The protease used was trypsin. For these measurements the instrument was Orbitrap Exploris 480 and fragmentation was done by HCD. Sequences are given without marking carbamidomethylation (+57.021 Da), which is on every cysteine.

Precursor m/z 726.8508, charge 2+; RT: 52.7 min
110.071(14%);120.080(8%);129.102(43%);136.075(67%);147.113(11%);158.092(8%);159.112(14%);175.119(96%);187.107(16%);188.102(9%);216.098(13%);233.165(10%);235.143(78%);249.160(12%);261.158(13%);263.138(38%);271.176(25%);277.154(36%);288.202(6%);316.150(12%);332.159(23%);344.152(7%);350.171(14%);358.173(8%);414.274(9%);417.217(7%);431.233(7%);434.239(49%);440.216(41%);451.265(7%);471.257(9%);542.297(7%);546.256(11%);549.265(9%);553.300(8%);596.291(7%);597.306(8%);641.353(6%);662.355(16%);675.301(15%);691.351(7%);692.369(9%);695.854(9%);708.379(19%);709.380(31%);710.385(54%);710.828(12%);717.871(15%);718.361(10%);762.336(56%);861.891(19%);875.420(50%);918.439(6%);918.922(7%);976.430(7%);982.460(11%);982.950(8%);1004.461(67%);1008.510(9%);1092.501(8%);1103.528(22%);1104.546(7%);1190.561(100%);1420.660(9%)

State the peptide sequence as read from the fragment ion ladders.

The precursor is at m/z 726.8508, its charge is 2+, and its neutral mass is 1451.687 Da.

The y series is read from the C-terminus and starts from water plus a proton (19.018):
y1 175.119: +156.101 = R
y3 417.217: +242.098 = a gap that fits N + Q (order open)
y4 546.256: +129.039 = E
y5 675.301: +129.045 = E
y6 762.336: +87.035 = S
y7 875.420: +113.084 = L/I
y8 1004.461: +129.041 = E
y9 1103.528: +99.067 = V
y10 1190.561: +87.033 = S
Last y ion to whole peptide (MH+): 262.13 = a gap that fits V + Y (order open)

b ions in order from the N-terminus, measured from a proton (1.007):
b2 263.138: +262.131 = a gap that fits V + Y (order open)
b3 350.171: +87.033 = S

Combined: [262.131]SVELSEE[242.098]R. These steps give only the mass of each gap. L stands for leucine or isoleucine, which have the same mass.

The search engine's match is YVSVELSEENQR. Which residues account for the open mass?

262.131 = YV (calculated 262.132)
242.098 = NQ (calculated 242.102)
Total: 1451.689 Da calculated, 1451.687 Da from the precursor.

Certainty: 0.99
Explained peaks:
* 175.119 = y1
* 417.217 = y3
* 546.256 = y4
* 675.301 = y5
* 762.336 = y6
* 875.420 = y7
* 1004.461 = y8
* 1103.528 = y9
* 1190.561 = y10
* 263.138 = b2
* 350.171 = b3
* 158.092 = y1-NH3
* 332.159 = b3-H2O
* 235.143 = a2
* 159.112 = internal VS-CO
* 187.107 = internal VS
* 316.150 = internal SVE
* 136.075 = immonium Y